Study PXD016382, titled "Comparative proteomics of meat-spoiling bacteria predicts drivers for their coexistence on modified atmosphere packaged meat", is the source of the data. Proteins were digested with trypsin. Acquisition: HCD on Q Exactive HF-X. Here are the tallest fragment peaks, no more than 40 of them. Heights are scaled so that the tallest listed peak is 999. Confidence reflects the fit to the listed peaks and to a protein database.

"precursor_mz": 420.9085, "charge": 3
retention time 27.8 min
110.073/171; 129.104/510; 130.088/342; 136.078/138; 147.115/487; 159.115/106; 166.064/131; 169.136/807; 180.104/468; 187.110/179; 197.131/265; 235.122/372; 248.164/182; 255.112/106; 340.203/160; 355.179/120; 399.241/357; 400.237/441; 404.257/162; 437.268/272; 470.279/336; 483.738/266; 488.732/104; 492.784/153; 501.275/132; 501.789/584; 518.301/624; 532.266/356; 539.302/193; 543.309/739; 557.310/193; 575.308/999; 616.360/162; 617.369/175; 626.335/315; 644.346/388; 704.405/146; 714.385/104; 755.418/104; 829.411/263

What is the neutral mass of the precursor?
Applying (m/z − 1.00728) × 3 yields 1259.704 Da.

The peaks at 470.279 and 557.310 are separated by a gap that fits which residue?
The interval measures 87.031 and matches serine (S), residue mass 87.032.

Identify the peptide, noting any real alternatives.
  RLEASSVNGTVK, probability 99%

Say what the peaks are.
518.301 [y5+]; 129.104 [y1-H2O+]; 147.115 [y1+]; 644.346 [b6+]; 399.241 [b3+]; 130.088 [y1-NH3+]; 470.279 [b4+]; 626.335 [b6-H2O+]; 557.310 [b5+]; 539.302 [b5-H2O+]; 617.369 [y6+]; 404.257 [y4+]; 704.405 [y7+]; 501.275 [y5-NH3+]

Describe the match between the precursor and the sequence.
The expected m/z is 420.9017, making the error +16.1 ppm.

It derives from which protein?
Adhesin domain-containing protein (CKN69_00425, A0A7Z8G5Q1, Carnobacterium divergens), residues 442 to 453 (other genes whose proteins hold it: 1).

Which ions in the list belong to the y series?
y1, y4, y5, y6 and y7.

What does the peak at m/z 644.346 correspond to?
The annotation at m/z 644.346 is b6+, which stands for the first 6 residues (RLEASS), charge 1+.